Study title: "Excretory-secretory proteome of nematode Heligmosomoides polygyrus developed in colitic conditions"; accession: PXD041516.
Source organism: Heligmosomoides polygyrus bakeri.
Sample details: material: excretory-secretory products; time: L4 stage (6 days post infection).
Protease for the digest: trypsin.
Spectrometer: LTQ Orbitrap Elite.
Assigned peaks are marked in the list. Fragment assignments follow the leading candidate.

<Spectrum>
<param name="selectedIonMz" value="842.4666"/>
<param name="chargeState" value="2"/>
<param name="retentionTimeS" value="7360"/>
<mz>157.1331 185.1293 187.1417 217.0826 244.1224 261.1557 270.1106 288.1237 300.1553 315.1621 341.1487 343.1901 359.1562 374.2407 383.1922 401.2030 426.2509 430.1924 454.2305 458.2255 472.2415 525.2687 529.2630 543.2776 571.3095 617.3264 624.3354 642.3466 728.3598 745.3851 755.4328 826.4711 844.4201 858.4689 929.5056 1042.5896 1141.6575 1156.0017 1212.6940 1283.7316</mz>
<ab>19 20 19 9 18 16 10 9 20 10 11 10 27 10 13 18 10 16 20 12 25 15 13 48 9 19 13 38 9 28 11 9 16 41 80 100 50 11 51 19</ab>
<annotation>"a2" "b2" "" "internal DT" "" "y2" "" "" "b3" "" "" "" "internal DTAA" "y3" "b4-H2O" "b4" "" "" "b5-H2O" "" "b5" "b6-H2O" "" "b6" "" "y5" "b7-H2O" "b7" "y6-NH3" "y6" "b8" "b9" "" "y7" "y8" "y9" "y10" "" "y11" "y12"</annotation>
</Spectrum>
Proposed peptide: ALDTAAVIAIQNELNK
P(correct): 99%
Also possible: -
Modifications: none
Calculated mass: 1682.9203 Da
Precursor mass error: -1.0 ppm
Backbone bonds with an ion: 12 of 15
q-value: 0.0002
Protein: Collagen alpha-1(IX) chain (HPBE_LOCUS13, A0A183F1S5)
Position in protein: 16-31
Taxon: Heligmosomoides polygyrus